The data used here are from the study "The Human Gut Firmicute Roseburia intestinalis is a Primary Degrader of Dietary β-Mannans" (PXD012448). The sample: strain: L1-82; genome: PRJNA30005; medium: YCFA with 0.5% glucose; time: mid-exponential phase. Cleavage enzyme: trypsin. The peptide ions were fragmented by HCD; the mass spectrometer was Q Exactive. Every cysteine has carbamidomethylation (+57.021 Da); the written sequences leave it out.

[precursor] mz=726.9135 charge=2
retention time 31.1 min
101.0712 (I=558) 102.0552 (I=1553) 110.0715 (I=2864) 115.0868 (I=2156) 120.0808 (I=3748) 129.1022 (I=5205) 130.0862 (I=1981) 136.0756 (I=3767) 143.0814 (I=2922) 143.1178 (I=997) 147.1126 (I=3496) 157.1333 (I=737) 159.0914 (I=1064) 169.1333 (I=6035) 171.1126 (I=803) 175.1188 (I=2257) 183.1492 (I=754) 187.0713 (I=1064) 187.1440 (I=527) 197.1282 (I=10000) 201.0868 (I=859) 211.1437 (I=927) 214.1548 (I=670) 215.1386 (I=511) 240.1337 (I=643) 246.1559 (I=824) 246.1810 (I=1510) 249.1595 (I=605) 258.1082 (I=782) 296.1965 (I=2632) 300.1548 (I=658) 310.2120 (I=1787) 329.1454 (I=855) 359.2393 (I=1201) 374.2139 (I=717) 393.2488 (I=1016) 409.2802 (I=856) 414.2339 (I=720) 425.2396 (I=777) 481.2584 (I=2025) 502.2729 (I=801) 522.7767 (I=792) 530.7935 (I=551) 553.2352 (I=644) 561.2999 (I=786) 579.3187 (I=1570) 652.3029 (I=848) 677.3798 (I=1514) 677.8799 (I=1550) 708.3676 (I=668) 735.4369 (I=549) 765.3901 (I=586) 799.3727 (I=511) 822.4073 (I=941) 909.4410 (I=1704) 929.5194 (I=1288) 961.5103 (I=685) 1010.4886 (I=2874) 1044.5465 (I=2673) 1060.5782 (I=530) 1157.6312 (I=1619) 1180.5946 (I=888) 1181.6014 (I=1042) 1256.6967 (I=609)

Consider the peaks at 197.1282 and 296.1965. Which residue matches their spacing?
Gap 99.0683: valine (V), residue mass 99.0684.

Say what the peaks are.
b2 (197.1282); a2 (169.1333); y1-H2O (129.1022); immonium F (120.0808); y1 (147.1126); internal-AA (143.0814); immonium H (110.0715); y10 (1044.5465); b3 (296.1965); internal-AA-CO (115.0868); b10++ (481.2584); y1-NH3 (130.0862); internal-PVL (310.2120); y11 (1157.6312); y11++ (579.3187); y13++ 13C (677.8799); y13++ (677.3798); y2 (246.1810); y9 (929.5194); y3 (393.2488); internal-AV-CO (143.1178); b4 (409.2802); internal-AV (171.1126); y10++ (522.7767); internal-PVLN(+0.98) (425.2396); b10 (961.5103); y12 (1256.6967); b11++ (530.7935); y7 (735.4369); b11 (1060.5782)

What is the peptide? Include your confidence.
VPVLN(+0.98)GHTAAVFVK
Probability correct: 0.99

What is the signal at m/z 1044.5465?
The peak at m/z 1044.5465 is the ion y10, which here means the last 10 residues (NGHTAAVFVK), charge 1+.

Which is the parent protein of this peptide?
Aspartate-semialdehyde dehydrogenase (asd, C7GFF4), residues 247 to 260.

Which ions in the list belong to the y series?
y1, y2, y3, y7, y9, y10, y11, y12 and y13.